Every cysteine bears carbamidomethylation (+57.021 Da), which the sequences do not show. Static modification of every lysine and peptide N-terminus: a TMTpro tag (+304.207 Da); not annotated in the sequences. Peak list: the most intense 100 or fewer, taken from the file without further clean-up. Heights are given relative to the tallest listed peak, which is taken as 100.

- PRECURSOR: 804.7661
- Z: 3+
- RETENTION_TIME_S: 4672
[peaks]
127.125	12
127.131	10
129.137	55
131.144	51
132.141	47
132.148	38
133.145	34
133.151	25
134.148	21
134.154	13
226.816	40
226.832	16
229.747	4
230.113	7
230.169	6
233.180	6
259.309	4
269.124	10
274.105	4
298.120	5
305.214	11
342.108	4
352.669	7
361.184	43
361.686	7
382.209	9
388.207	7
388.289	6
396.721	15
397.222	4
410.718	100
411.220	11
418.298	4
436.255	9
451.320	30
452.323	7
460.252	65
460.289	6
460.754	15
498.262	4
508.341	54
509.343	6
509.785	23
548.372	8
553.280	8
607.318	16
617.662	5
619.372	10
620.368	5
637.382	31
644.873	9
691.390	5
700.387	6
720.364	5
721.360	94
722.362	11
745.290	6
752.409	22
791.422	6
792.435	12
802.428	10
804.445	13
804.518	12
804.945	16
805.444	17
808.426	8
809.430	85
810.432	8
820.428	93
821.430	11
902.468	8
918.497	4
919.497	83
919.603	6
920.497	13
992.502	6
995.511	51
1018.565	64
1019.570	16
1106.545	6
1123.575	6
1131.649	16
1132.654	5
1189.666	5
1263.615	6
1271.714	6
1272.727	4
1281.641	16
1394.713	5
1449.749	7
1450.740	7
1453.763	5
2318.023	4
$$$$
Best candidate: MGNNVVVLGTQWGDEGK
Reliability: 0.99
Also possible: none
PTMs: only the fixed ones; Chemical formula: C93[13C]14H172N24[15N]4O32S; Intensity explained: 66%; Cleavages seen: 14 of 16; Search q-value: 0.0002
Marked peaks: 127.13 reporter ion, 127.13 reporter ion, 129.14 reporter ion, 131.14 reporter ion, 132.14 reporter ion, 132.15 reporter ion, 133.15 reporter ion, 133.15 reporter ion, 134.15 reporter ion, 134.15 reporter ion, 230.11 internal TQ, 305.21 intact tag, 436.26 b(1), 451.32 y(1), 452.32 y(1) isotope, 498.26 y(6) 2+, 508.34 y(2), 509.34 y(2) isotope, 553.28 y(7)-H2O 2+, 607.32 b(3), 619.37 y(3)-H2O, 637.38 y(3), 721.36 b(4), 722.36 b(4) isotope, 752.41 y(4), 791.42 y(5)-H2O, 792.44 a(5), 809.43 y(5), 810.43 y(5) isotope, 820.43 b(5), 821.43 b(5) isotope, 902.47 b(6)-NH3, 919.50 b(6), 920.50 b(6) isotope, 995.51 y(6), 1018.57 b(7), 1019.57 b(7) isotope, 1106.55 y(7)-NH3, 1123.58 y(7), 1131.65 b(8), 1132.65 b(8) isotope, 1263.62 y(9)-H2O, 1271.71 b(10)-H2O, 1272.73 b(10)-H2O isotope, 1281.64 y(9), 1394.71 y(10)

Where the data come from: The proteins were cleaved with trypsin. Data were collected on Orbitrap Fusion Lumos.